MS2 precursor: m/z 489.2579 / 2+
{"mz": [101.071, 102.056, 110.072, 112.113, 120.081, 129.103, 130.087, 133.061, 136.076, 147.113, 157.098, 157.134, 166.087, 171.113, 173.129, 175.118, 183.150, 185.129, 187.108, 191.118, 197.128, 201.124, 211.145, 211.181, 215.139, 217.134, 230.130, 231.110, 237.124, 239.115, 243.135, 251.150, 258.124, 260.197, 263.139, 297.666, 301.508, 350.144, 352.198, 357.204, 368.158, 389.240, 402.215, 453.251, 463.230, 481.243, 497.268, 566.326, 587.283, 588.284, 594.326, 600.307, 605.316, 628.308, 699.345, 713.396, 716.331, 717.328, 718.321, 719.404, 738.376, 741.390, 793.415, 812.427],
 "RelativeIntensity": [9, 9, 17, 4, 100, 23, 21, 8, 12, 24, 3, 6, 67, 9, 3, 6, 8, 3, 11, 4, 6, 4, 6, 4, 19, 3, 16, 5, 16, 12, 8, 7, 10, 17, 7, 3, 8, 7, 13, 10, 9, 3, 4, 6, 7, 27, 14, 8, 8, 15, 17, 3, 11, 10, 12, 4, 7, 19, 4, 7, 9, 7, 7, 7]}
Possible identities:
  IETHLFAF (0.95)
Modified residues: none; Formula: C48H68N10O12; Monoisotopic mass: 976.5018 Da; Mass error: -0.6 ppm; Bonds covered: 5 of 7; Measured neutral mass: 976.501 Da; Peptide ends: one end was not made by the enzyme
Matched peaks:
| m/z | ion |
|---|---|
| 120.08 | immonium F |
| 166.09 | y1 |
| 481.24 | b4 |
| 215.14 | a2 |
| 110.07 | immonium H |
| 594.33 | b5 |
| 237.12 | y2 |
| 352.20 | internal THL |
| 239.12 | internal TH |
| 368.16 | internal ETH |
| 102.06 | immonium E |
| 566.33 | a5 |
| 243.14 | b2 |
| 741.39 | b6 |
| 812.43 | b7 |
| 251.15 | internal HL |
| 350.14 | internal ETH-H2O |
| 463.23 | b4-H2O |
| 713.40 | a6 |
| 297.67 | b5++ |

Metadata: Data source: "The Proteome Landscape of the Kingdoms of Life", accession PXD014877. The sample: organism: Gallus gallus; fraction: high-pH fraction 7. Digest: trypsin. Instrument: Q Exactive, HCD.